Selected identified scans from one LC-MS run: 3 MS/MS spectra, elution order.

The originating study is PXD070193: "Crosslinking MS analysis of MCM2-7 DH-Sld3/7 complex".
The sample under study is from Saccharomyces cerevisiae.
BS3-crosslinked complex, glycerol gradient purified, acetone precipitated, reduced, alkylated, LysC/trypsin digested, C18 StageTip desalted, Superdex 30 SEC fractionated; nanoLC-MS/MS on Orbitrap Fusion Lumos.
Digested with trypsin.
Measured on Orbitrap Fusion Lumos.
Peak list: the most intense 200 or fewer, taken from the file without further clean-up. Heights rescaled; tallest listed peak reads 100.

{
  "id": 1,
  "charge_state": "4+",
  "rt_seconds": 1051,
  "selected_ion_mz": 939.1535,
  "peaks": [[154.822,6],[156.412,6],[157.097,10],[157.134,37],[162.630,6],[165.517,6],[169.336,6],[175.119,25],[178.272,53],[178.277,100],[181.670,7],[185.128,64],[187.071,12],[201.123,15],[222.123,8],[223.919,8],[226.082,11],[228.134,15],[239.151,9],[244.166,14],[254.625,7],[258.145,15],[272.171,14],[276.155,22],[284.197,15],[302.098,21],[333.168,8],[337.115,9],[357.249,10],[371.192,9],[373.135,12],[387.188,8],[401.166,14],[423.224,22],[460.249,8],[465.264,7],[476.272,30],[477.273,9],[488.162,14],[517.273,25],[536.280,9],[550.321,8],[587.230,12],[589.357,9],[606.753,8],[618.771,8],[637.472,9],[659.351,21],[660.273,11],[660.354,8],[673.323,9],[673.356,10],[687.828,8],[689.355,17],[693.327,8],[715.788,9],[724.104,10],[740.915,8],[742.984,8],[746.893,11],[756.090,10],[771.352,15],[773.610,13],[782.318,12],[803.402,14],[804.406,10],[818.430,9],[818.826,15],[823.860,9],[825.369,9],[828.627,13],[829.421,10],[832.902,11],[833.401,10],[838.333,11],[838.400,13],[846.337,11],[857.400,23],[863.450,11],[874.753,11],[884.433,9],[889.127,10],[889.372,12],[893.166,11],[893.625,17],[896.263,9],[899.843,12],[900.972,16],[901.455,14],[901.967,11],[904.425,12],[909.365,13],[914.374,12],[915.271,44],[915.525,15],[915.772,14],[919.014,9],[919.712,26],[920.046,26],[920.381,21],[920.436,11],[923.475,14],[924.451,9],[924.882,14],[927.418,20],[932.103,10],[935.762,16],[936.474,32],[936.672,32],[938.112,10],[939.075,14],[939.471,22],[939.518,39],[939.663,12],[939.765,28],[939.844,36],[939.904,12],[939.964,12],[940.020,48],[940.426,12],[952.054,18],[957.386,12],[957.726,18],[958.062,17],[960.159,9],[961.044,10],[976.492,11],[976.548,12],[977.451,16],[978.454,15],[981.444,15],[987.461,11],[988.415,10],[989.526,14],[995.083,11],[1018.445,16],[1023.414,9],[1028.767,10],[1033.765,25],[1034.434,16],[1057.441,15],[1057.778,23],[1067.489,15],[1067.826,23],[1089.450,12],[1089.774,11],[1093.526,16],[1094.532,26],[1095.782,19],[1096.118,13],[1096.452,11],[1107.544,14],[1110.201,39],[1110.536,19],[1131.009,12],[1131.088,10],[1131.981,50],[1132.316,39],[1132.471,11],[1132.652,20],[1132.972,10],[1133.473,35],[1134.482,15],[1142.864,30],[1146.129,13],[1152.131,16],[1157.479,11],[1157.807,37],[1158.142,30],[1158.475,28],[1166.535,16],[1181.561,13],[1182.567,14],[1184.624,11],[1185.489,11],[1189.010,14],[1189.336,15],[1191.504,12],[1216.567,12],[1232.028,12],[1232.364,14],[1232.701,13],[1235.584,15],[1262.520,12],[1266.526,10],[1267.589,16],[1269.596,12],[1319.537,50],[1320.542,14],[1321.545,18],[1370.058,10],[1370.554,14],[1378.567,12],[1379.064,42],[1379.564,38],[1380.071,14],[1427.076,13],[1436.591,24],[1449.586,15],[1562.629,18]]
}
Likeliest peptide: LAVGEDADINPEEHSNSGAGVENEGEDDEDHVFEK
Confidence in the match: high
PTMs: none | Precursor error: +0.4 ppm | Explained intensity: 23% | Termini: one end was not made by the enzyme | Residues whose order the peaks leave open: L1-A2, G4-D8, P11-S17, G18-V21, N23-E24, D28-D30, H31-V32, E34-K35
Annotated peaks:
ion	m/z
y2 +EK	276.155
y3 +F	423.224
y5 +HV	659.351
y8 +DED	1018.445
y9 +D	1133.473
y10 +E	1262.520
y11 +G	1319.537
y11^2	660.273
y13 +NE	1562.629
y14^2 +E	846.337
y18^2	988.415
y25^2	1378.567
y26^3 +N	957.386
y27^3 +I	995.083
y32^3	1157.479
b2 +LA	185.128
b3 +V	284.197
b8	771.352
b9 +I	884.433
y2-H2O	258.145
y12-H2O^2	715.788
y19-NH3^2	1023.414
y25-NH3^2	1370.058
y26-NH3^2	1427.076
b10-NH3	981.444
a2	157.134
internal-AVG	228.134
internal-GED	302.098
internal-ENE	373.135
internal-VGED	401.166
y5+i	660.354
y26^3+i	957.726
y26^3+2i	958.062
y9+i	1134.482
y32^3+i	1157.807
y32^3+2i	1158.142
y32^3+3i	1158.475
y11+i	1320.542
y11+2i	1321.545
y25-NH3^2+i	1370.554

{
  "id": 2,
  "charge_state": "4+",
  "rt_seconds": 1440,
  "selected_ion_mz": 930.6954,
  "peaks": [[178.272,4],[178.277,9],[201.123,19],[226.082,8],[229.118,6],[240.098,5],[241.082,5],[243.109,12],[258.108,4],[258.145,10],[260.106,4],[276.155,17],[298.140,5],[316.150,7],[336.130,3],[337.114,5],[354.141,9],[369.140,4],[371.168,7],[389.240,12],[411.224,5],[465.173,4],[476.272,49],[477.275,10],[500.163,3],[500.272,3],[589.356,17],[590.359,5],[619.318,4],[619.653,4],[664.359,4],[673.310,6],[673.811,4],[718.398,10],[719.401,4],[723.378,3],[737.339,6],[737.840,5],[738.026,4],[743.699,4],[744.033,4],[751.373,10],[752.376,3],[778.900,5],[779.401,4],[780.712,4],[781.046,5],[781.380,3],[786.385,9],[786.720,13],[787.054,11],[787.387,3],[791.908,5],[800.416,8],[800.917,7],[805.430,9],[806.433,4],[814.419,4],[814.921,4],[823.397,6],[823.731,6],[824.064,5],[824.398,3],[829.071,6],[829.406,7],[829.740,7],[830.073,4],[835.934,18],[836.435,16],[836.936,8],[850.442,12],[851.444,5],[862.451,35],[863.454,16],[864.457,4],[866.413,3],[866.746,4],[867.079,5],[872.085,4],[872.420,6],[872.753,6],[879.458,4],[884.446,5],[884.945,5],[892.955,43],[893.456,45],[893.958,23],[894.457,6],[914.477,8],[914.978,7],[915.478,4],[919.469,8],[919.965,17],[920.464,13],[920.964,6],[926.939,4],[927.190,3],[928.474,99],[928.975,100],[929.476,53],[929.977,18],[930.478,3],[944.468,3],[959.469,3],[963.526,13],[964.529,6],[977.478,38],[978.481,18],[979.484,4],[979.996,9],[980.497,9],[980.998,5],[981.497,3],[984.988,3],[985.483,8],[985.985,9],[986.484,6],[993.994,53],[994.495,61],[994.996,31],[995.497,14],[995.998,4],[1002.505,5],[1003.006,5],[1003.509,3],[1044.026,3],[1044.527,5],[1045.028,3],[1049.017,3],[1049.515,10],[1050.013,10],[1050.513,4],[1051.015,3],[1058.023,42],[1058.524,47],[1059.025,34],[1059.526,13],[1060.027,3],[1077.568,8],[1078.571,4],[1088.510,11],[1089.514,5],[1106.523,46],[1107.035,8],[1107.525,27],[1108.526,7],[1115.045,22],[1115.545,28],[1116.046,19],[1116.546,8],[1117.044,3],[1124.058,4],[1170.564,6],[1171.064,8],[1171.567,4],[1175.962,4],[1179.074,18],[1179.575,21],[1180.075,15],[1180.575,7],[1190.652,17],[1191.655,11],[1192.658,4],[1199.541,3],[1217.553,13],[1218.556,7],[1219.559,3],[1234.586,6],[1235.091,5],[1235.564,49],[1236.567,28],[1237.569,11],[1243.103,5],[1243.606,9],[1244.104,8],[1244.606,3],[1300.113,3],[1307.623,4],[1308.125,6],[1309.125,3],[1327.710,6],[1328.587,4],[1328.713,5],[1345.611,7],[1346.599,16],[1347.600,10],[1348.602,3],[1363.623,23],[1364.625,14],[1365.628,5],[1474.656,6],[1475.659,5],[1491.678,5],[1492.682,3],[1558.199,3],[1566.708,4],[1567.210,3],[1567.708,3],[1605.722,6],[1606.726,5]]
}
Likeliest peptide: DISIANHVINIHTGNANAMQNQQEEN[Deamidated]GSEISIEK
Confidence in the match: very high
PTMs: deamidation on N26 | Precursor error: +0.9 ppm | Explained intensity: 88% | Residues whose order the peaks leave open: D1-I2, I4-A5, N6-H7, T13-N15, E33-K34
Annotated peaks:
ion	m/z
y2 +EK	276.155
y3 +I	389.240
y4 +S	476.272
y5 +I	589.356
y6 +E	718.398
y7 +S	805.430
y8 +G	862.451
y9 +N[Deamidated]	977.478
y10 +E	1106.523
y11 +E	1235.564
y12 +Q	1363.623
y13 +Q	1491.678
y14 +N	1605.722
b2 +DI	229.118
b3 +S	316.150
b5 +IA	500.272
b7 +NH	751.373
b8 +V	850.442
b9 +I	963.526
b10 +N	1077.568
b11 +I	1190.652
b12 +H	1327.710
b12^2	664.359
b15^2 +TGN	800.416
b16^2 +A	835.934
b17^2 +N	892.955
b18^2 +A	928.474
b18^3	619.318
b19^2 +M	993.994
b20^2 +Q	1058.023
b21^2 +N	1115.045
b21^3	743.699
b22^2 +Q	1179.074
b22^3	786.385
b23^2 +Q	1243.103
b23^3	829.071
b24^2 +E	1307.623
b24^3	872.085
y2-H2O	258.145
y9-H2O	959.469
y10-H2O	1088.510
y11-H2O	1217.553
y12-H2O	1345.611
y12-NH3	1346.599
y12-H2O^2	673.310
y13-NH3	1474.656
y13-H2O^2	737.339
b3-H2O	298.140
b4-H2O	411.224
b15-NH3^2	791.908
b17-NH3^2	884.446
b18-H2O^2	919.469
b18-NH3^2	919.965
b19-H2O^2	984.988
b19-NH3^2	985.483
b20-H2O^2	1049.017
b20-NH3^2	1049.515
b22-NH3^2	1170.564
b23-NH3^2	1234.586
a2	201.123
a7	723.378
internal-QE-H2O	240.098
internal-QN	243.109
internal-QE	258.108
internal-MQ	260.106
internal-QNQ	371.168
y4+i	477.275
y5+i	590.359
b18^3+i	619.653
y12-H2O^2+i	673.811
y6+i	719.401
y13-H2O^2+i	737.840
b21^3+i	744.033
b7+i	752.376
b22^3+i	786.720
b22^3+2i	787.054
b22^3+3i	787.387
b15^2+i	800.917
y7+i	806.433
b23^3+i	829.406
b23^3+2i	829.740
b23^3+3i	830.073
b16^2+i	836.435
b16^2+2i	836.936
b8+i	851.444
y8+i	863.454
y8+2i	864.457
b24^3+i	872.420
b24^3+2i	872.753
b17-NH3^2+i	884.945
b17^2+i	893.456
b17^2+2i	893.958
b17^2+3i	894.457
b18-NH3^2+i	920.464
b18-NH3^2+2i	920.964
b18^2+i	928.975
b18^2+2i	929.476
b18^2+3i	929.977
b9+i	964.529
y9+i	978.481
y9+2i	979.484
b19-NH3^2+i	985.985
b19-NH3^2+2i	986.484
b19^2+i	994.495
b19^2+2i	994.996
b19^2+3i	995.497
b20-NH3^2+i	1050.013
b20-NH3^2+2i	1050.513
b20-NH3^2+3i	1051.015
b20^2+i	1058.524
b20^2+2i	1059.025
b20^2+3i	1059.526
b10+i	1078.571
y10-H2O+i	1089.514
y10+i	1107.525
y10+2i	1108.526
b21^2+i	1115.545
b21^2+2i	1116.046
b21^2+3i	1116.546
b22-NH3^2+i	1171.064
b22-NH3^2+2i	1171.567
b22^2+i	1179.575
b22^2+2i	1180.075
b22^2+3i	1180.575
b11+i	1191.655
b11+2i	1192.658
y11-H2O+i	1218.556
y11-H2O+2i	1219.559
b23-NH3^2+i	1235.091
y11+i	1236.567
y11+2i	1237.569
b23^2+i	1243.606
b23^2+2i	1244.104
b23^2+3i	1244.606
b24^2+i	1308.125
b12+i	1328.713
y12-NH3+i	1347.600
y12-NH3+2i	1348.602
y12+i	1364.625
y12+2i	1365.628
y13-NH3+i	1475.659
y13+i	1492.682
y14+i	1606.726

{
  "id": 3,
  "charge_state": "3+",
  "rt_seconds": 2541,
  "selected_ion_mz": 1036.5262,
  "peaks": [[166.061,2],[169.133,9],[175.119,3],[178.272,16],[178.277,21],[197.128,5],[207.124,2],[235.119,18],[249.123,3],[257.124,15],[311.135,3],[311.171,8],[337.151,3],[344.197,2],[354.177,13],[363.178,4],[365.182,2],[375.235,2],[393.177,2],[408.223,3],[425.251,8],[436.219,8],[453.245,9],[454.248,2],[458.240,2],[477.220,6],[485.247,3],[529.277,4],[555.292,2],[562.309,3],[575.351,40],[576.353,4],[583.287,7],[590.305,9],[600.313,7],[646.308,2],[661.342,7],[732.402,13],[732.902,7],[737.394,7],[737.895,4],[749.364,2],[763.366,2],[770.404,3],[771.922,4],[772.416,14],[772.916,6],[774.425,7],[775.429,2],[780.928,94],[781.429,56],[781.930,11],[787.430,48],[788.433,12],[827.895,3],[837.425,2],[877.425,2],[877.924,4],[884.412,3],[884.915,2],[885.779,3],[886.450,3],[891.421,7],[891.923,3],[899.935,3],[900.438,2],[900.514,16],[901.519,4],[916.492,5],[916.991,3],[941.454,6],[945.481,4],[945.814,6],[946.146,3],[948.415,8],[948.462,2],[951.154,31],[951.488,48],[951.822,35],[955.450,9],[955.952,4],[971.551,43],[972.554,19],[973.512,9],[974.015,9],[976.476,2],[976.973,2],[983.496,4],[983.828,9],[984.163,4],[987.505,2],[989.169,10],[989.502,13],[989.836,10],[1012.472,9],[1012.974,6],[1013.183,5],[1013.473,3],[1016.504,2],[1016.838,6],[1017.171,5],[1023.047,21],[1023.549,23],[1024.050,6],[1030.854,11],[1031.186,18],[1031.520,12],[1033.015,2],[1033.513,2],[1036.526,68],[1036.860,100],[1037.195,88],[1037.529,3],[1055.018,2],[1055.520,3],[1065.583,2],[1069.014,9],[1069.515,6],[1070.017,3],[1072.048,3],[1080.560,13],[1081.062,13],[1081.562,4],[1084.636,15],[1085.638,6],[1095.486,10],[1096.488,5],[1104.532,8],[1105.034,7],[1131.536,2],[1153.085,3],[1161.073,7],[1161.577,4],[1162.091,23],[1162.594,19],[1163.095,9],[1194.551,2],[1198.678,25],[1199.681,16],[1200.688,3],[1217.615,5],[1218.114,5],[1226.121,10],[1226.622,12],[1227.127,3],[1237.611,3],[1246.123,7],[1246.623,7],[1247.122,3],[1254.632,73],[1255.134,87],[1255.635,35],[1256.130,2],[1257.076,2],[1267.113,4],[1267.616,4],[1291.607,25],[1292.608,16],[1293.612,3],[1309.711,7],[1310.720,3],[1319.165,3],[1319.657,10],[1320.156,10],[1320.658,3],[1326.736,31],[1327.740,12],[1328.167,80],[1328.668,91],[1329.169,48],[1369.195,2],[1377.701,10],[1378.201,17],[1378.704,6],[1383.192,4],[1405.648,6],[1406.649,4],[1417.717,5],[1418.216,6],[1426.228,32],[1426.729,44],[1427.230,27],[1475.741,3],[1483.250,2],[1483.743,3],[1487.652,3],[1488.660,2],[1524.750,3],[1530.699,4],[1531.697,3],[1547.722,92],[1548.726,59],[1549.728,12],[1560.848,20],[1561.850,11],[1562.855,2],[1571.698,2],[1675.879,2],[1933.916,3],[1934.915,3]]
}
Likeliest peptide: AANPVFGQYDVNRDPHQNIALPDSLLSR
Confidence in the match: very high
PTMs: none | Precursor error: -0.5 ppm | Explained intensity: 88% | Termini: one end was not made by the enzyme | Residues whose order the peaks leave open: P22-D23, S24-L25, L26-S27
Annotated peaks:
ion	m/z
y1 +R	175.119
y3 +LS	375.235
y5 +SL	575.351
y7 +PD	787.430
y8 +L	900.514
y9 +A	971.551
y10 +I	1084.636
y11 +N	1198.678
y12 +Q	1326.736
y13^2 +H	732.402
y14 +P	1560.848
y14^2	780.928
y15 +D	1675.879
y16^2 +R	916.492
y17^2 +N	973.512
y18^2 +V	1023.047
y19^2 +D	1080.560
y20^2 +Y	1162.091
y21^2 +Q	1226.121
y22^2 +G	1254.632
y23^2 +F	1328.167
y24^2 +V	1377.701
y25^2 +P	1426.228
y25^3	951.154
y26^2 +N	1483.250
y26^3	989.169
b3 +AAN	257.124
b4 +P	354.177
b5 +V	453.245
b6 +F	600.313
b9 +GQY	948.462
b14	1547.722
b16^2 +PH	891.421
b17^2 +Q	955.450
b18^2 +N	1012.472
b19^2 +I	1069.014
b20^2 +A	1104.532
b21^2 +L	1161.073
b23^2 +PD	1267.113
y7-NH3	770.404
y12-NH3	1309.711
y14-H2O^2	771.922
y14-NH3^2	772.416
y19-NH3^2	1072.048
y20-H2O^2	1153.085
y21-NH3^2	1217.615
y22-NH3^2	1246.123
y23-H2O^2	1319.165
y23-NH3^2	1319.657
y24-NH3^2	1369.195
y25-NH3^2	1417.717
b4-NH3	337.151
b5-NH3	436.219
b6-NH3	583.287
b14-NH3	1530.699
a5	425.251
precursor-NH3^3	1030.854
precursor^3	1036.526
internal-PV-CO	169.133
internal-PV	197.128
internal-PH-CO	207.124
internal-PH	235.119
internal-NPV	311.171
internal-PVF	344.197
internal-PHQ	363.178
internal-NPVF	458.240
internal-PHQN	477.220
internal-DVNR	485.247
internal-PVFGQ	529.277
internal-PHQNI	590.305
internal-PHQNIA	661.342
b5+i	454.248
y5+i	576.353
y13^2+i	732.902
y14-NH3^2+i	772.916
y14^2+i	781.429
y14^2+2i	781.930
y7+i	788.433
b16^2+i	891.923
y8+i	901.519
y16^2+i	916.991
y25^3+i	951.488
y25^3+2i	951.822
b17^2+i	955.952
y9+i	972.554
y17^2+i	974.015
y26^3+i	989.502
y26^3+2i	989.836
b18^2+i	1012.974
b18^2+2i	1013.473
y18^2+i	1023.549
y18^2+2i	1024.050
precursor-NH3^3+i	1031.186
precursor-NH3^3+2i	1031.520
precursor^3+i	1036.860
precursor^3+2i	1037.195
precursor^3+3i	1037.529
b19^2+i	1069.515
b19^2+2i	1070.017
y19^2+i	1081.062
y19^2+2i	1081.562
y10+i	1085.638
b20^2+i	1105.034
b21^2+i	1161.577
y20^2+i	1162.594
y20^2+2i	1163.095
y11+i	1199.681
y11+2i	1200.688
y21-NH3^2+i	1218.114
y21^2+i	1226.622
y21^2+2i	1227.127
y22-NH3^2+i	1246.623
y22-NH3^2+2i	1247.122
y22^2+i	1255.134
y22^2+2i	1255.635
y22^2+3i	1256.130
b23^2+i	1267.616
y12-NH3+i	1310.720
y23-NH3^2+i	1320.156
y23-NH3^2+2i	1320.658
y12+i	1327.740
y23^2+i	1328.668
y23^2+2i	1329.169
y24^2+i	1378.201
y24^2+2i	1378.704
y25-NH3^2+i	1418.216
y25^2+i	1426.729
y25^2+2i	1427.230
y26^2+i	1483.743
b14-NH3+i	1531.697
b14+i	1548.726
b14+2i	1549.728
y14+i	1561.850
y14+2i	1562.855